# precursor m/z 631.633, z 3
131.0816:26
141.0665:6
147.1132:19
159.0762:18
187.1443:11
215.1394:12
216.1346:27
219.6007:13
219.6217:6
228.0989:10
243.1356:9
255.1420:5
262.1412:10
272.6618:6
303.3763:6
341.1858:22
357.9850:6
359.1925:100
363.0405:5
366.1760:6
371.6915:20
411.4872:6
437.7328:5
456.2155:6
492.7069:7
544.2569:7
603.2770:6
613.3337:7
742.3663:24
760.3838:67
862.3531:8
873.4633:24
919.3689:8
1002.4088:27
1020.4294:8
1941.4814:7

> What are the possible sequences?
GTSDKNN[+0.9840]GSGTLEGSKPDK (probable, 90%); alternatively GTSDKN[+0.9840]NGSGTLEGSKPDK (outside chance, 10%)
The site of the modification is ambiguous.

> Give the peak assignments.
a2 at 131.0816; b2-H2O at 141.0665; y1 at 147.1132; b2 at 159.0762; int. TL-CO at 187.1443; int. TL at 215.1394; int. SK at 216.1346; b3-H2O at 228.0989; int. LE at 243.1356; y2 at 262.1412; y3-H2O at 341.1858; y3 at 359.1925; y7-H2O²⁺ at 371.6915; b6 at 603.2770; y6-H2O at 613.3337; y7-H2O at 742.3663; y7 at 760.3838; b9 at 862.3531; y8 at 873.4633; b10 at 919.3689; b11-H2O at 1002.4088; b11 at 1020.4294

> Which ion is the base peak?
The ion observed at m/z 359.1925 is y3. It represents the last 3 residues (PDK), charge 1+.

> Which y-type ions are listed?
y1, y2, y3, y7 and y8.